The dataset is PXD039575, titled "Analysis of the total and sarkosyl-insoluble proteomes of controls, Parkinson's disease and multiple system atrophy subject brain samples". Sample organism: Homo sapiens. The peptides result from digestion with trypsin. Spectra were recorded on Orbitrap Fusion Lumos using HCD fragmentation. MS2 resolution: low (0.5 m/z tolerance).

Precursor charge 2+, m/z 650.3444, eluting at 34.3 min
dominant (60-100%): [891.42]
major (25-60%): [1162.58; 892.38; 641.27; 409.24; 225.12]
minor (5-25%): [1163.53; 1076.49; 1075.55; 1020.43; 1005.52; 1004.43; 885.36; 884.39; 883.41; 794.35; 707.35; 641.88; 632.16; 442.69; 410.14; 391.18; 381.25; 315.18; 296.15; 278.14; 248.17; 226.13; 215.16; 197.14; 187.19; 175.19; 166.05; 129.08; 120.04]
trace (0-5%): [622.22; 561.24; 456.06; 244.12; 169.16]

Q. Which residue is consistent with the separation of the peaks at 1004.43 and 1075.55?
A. The separation is 71.12, consistent with alanine (A) at residue mass 71.04.

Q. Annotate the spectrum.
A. 120.04 -> immonium F, 175.19 -> y1, 197.14 -> a2, 225.12 -> b2, 278.14 -> b3-H2O, 296.15 -> b3, 381.25 -> a4, 391.18 -> b4-H2O, 409.24 -> b4, 410.14 -> b4 13C, 622.22 -> a7, 632.16 -> b7-H2O or y5-H2O, 641.27 -> precursor-H2O 2+, 707.35 -> y6, 794.35 -> y7, 891.42 -> y8, 892.38 -> y8 13C, 1004.43 -> y9, 1005.52 -> y9 13C, 1075.55 -> y10, 1076.49 -> y10 13C, 1162.58 -> y11, 1163.53 -> y11 13C

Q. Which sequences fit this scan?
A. HSALPSGSLQFR (confident, 99%)

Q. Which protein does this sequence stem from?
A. Protein turtle homolog B (IGSF9B, Q9UPX0), residues 465 to 476.

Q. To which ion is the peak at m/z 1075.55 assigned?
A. Assignment for m/z 1075.55: y10, i.e. the last 10 residues (ALPSGSLQFR), charge 1+.